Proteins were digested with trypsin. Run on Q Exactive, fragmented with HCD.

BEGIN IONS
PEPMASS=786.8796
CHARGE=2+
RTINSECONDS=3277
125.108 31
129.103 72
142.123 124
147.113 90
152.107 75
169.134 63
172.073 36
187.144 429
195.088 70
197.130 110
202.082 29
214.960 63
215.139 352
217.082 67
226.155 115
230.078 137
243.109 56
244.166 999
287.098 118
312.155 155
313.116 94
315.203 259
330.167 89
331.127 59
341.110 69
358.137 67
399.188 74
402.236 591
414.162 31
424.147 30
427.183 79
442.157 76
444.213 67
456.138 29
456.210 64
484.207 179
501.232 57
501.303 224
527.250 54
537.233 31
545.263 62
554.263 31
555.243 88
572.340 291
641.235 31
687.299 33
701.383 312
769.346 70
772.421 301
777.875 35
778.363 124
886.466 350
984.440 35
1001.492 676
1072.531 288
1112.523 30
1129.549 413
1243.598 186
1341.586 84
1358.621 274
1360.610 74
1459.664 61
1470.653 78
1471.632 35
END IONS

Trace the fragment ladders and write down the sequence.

Neutral mass 1571.745 Da (precursor m/z 786.8796, 2+).

y series, read from the C-terminus, beginning at water plus a proton (19.018):
y1 147.113: +128.095 = K
y2 244.166: +97.053 = P
y3 315.203: +71.037 = A
y4 402.236: +87.033 = S
y5 501.303: +99.067 = V
y6 572.340: +71.037 = A
y7 701.383: +129.043 = E
y8 772.421: +71.038 = A
y9 886.466: +114.045 = N
y10 1001.492: +115.026 = D
y11 1072.531: +71.039 = A
y12 1129.549: +57.018 = G
y13 1243.598: +114.049 = N
y14 1358.621: +115.023 = D
y15 1459.664: +101.043 = T
Step from the final y ion to the whole peptide (MH+): 113.09 = L/I

b-ion series, N-terminus onward, starting at 1.007 (a proton):
b2 215.139: +214.132 = possibly L/I + T
b3 330.167: +115.028 = D
b4 444.213: +114.046 = N
b5 501.232: +57.019 = G
b(n) 687.299: +186.067 = possibly W, or A + D, or E + G

The peptide comes out as LTDNGADNAEAVSAPK, calculated mass 1571.743 Da. Note that the steps do not separate L from I.

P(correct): 99%
What each peak is:
- 129.103: y1-H2O
- 147.113: y1
- 172.073: internal NG
- 187.144: a2
- 197.130: b2-H2O
- 202.082: internal DN-CO
- 215.139: b2
- 217.082: internal TD
- 226.155: y2-H2O
- 230.078: internal DN
- 243.109: internal NGA
- 244.166: y2
- 287.098: internal DNG
- 312.155: b3-H2O
- 313.116: internal TDN-H2O
- 315.203: y3
- 330.167: b3
- 331.127: internal TDN
- 358.137: internal DNGA
- 402.236: y4
- 427.183: b4-NH3
- 444.213: b4
- 484.207: b5-NH3
- 501.232: b5
- 501.303: y5
- 554.263: b6-H2O
- 555.243: b6-NH3
- 572.340: y6
- 687.299: b7
- 701.383: y7
- 772.421: y8
- 777.875: parent-H2O²⁺
- 778.363: parent-NH3²⁺
- 886.466: y9
- 1001.492: y10
- 1072.531: y11
- 1112.523: y12-NH3
- 1129.549: y12
- 1243.598: y13
- 1341.586: y14-NH3
- 1358.621: y14
- 1459.664: y15